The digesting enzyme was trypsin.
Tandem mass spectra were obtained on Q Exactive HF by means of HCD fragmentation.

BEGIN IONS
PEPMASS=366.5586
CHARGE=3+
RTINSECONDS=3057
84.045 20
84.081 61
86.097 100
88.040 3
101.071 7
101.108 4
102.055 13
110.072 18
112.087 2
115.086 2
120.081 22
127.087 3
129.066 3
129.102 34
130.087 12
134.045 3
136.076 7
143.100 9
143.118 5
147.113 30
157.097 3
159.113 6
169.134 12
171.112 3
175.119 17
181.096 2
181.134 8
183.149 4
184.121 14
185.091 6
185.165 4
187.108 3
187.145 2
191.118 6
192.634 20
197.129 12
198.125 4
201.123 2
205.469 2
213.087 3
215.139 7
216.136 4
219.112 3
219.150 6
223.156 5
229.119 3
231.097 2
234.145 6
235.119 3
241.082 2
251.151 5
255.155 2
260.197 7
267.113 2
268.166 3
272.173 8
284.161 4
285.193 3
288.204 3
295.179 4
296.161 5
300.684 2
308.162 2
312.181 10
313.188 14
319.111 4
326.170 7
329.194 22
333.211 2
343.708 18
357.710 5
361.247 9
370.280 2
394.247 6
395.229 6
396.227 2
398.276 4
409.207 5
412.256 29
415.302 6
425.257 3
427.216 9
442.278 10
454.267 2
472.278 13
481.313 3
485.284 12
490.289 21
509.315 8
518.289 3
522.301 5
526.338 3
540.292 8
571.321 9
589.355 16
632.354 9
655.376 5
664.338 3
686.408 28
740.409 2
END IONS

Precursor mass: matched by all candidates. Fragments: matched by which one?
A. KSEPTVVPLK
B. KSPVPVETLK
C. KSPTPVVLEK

Option B. Per candidate, the matched b and y ions number 4 for A, 14 for B and 5 for C.

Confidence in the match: 0.99
Ion assignments: 84.045 = Imm-E-H2O | 84.081 = Imm-K-NH3 | 86.097 = Imm-L/I | 101.108 = a1 | 102.055 = Imm-E | 129.102 = y1-H2O | 130.087 = y1-NH3 | 147.113 = y1 | 157.097 = b3²⁺ | 198.125 = b2-H2O | 216.136 = b2 | 255.155 = b5²⁺ | 260.197 = y2 | 284.161 = int SPV | 285.193 = a3 | 295.179 = y5²⁺ | 296.161 = b3-NH3 | 308.162 = int PVE-H2O | 313.188 = b3 | 326.170 = int PVE | 343.708 = y6²⁺ | 361.247 = y3 | 394.247 = b4-H2O | 395.229 = b4-NH3 | 412.256 = b4 | 427.216 = int PVET | 472.278 = y4-H2O | 485.284 = y9²⁺ | 490.289 = y4 | 589.355 = y5 | 686.408 = y6